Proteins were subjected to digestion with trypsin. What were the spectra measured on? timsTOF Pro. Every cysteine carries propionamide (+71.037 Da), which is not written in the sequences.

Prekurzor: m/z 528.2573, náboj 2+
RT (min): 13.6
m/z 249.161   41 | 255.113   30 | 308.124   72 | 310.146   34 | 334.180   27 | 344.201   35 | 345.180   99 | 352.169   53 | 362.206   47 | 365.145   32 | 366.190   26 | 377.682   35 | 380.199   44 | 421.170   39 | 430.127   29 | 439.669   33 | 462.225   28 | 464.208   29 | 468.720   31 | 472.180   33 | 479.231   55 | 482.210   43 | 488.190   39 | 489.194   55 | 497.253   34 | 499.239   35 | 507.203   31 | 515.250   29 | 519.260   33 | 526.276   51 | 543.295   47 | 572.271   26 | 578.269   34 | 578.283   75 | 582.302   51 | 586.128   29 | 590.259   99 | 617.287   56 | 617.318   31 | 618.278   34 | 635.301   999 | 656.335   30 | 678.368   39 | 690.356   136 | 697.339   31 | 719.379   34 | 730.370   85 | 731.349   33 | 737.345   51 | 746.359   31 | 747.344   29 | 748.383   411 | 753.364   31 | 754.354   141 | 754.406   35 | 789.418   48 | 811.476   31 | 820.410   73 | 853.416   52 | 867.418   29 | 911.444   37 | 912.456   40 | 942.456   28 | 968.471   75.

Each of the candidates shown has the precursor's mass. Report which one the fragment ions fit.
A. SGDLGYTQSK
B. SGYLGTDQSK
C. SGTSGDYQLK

B: SGYLGTDQSK. b and y ions with a match: 3 for A, 7 for B and 2 for C.

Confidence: 0.99
Annotated peaks:
  308.124 b3
  334.180 int(GYL)
  345.180 y3-17
  362.206 y3
  578.283 y5
  617.287 y6-18
  618.278 y6-17
  635.301 y6
  730.370 y7-18
  731.349 y7-17
  748.383 y7
  911.444 y8
  968.471 y9